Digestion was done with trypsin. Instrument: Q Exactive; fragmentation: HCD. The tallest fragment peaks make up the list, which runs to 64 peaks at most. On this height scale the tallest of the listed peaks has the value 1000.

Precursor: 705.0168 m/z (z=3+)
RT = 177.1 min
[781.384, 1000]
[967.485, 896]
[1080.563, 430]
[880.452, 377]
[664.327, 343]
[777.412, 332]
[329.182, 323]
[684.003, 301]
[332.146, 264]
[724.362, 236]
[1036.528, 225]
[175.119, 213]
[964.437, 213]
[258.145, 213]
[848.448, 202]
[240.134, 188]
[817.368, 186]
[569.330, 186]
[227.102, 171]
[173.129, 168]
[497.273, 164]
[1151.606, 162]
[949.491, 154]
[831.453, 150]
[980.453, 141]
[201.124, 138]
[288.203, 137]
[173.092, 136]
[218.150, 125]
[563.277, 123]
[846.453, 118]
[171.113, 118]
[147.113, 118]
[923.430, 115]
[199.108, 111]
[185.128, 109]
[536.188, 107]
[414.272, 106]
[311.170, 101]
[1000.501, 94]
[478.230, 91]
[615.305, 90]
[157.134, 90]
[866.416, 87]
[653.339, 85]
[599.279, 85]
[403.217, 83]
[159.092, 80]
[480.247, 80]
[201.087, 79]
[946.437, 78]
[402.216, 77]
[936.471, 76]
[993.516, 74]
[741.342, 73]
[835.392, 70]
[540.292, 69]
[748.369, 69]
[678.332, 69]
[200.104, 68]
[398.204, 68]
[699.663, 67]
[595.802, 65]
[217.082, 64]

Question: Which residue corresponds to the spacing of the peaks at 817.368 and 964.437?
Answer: Delta = 147.069; match: phenylalanine (F) (residue mass 147.068).

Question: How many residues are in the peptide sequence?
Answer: It contains 21 residues.

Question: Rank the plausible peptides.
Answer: TAGSAQVSDFLSTAITNNSTK
Est. probability: 99%

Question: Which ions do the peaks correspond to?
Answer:
147.113 y1
563.277 y5
664.327 y6
777.412 y7
848.448 y8
949.491 y9
1036.528 y10
173.092 b2
615.305 b7
817.368 b9
964.437 b10
311.170 internal ITN-H2O
329.182 internal ITN

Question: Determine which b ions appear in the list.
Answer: b2, b7, b9 and b10.

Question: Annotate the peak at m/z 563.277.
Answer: At m/z 563.277: y5, corresponding to the last 5 residues (NNSTK), charge 1+.